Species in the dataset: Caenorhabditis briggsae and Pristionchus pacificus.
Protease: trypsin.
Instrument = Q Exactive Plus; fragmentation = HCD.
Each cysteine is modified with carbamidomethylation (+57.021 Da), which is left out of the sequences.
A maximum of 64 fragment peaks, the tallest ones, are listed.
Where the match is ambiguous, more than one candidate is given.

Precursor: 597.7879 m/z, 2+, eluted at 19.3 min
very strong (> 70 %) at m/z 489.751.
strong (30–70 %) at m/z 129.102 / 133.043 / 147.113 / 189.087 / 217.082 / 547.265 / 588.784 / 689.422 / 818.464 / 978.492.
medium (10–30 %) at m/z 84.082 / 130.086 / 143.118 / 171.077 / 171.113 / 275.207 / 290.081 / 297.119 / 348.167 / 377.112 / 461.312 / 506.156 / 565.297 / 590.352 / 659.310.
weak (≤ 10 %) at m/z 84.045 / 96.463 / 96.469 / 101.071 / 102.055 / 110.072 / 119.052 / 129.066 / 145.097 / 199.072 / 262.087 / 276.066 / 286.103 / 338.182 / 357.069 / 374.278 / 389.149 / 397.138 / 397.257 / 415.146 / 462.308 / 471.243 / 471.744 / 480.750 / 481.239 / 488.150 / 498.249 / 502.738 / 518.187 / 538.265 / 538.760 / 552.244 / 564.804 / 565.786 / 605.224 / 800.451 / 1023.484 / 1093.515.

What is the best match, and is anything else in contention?
TDCEVESVKK
Assignment confidence: 0.99
Other candidates: none

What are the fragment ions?
147.113 y1 | 275.207 y2 | 374.278 y3 | 461.312 y4 | 590.352 y5 | 689.422 y6 | 818.464 y7 | 978.492 y8 | 489.751 y8^2 | 1093.515 y9 | 547.265 y9^2 | 217.082 b2 | 377.112 b3 | 506.156 b4 | 605.224 b5 | 129.102 y1-H2O | 130.086 y1-NH3 | 800.451 y7-H2O | 480.750 y8-H2O^2 | 481.239 y8-NH3^2 | 538.265 y9-H2O^2 | 199.072 b2-H2O | 488.150 b4-H2O | 189.087 a2 | 588.784 p-H2O^2 | 262.087 int CE-CO | 276.066 int DC | 290.081 int CE | 389.149 int CEV | 84.045 immonium E-H2O | 84.082 immonium K-NH3 | 102.055 immonium E | 133.043 immonium C(cam)